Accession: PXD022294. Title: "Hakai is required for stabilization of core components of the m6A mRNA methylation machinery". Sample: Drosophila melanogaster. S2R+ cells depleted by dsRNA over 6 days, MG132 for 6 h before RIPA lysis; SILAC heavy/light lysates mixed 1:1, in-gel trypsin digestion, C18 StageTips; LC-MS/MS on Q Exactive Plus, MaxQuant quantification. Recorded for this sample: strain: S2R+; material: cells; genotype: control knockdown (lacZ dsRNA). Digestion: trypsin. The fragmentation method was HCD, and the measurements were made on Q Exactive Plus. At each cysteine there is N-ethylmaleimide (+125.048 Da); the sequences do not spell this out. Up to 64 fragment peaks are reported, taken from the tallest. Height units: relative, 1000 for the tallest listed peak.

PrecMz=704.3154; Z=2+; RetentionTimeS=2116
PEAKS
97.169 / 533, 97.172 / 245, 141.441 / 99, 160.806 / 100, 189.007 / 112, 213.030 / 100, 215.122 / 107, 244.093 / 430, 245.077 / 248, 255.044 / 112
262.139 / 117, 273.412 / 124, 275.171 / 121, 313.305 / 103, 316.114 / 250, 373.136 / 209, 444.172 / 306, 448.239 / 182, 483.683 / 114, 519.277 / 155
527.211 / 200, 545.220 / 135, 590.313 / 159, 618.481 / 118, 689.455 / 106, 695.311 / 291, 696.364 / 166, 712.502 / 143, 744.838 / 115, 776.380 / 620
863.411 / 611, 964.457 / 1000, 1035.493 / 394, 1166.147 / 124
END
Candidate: AGDEATSGEAASVDK
How sure: confident
Modifications: none
Calculated monoisotopic mass: 1406.6161 Da
Mass error: +0.1 ppm
Intensity explained: 67%
Organism: Drosophila melanogaster
Order not fixed by the main ion series: A1-D3, G8-E9, S12-V13, D14-K15
Fragment ions: 262.139 y2 +DK, 448.239 y4 +SV, 519.277 y5 +A, 590.313 y6 +A, 776.380 y8 +GE, 863.411 y9 +S, 964.457 y10 +T, 1035.493 y11 +A, 244.093 b3 +AGD, 373.136 b4 +E, 444.172 b5 +A, 545.220 b6 +T, 527.211 b6-H2O, 695.311 precursor-H2O^2, 245.077 int(DE), 316.114 int(DEA)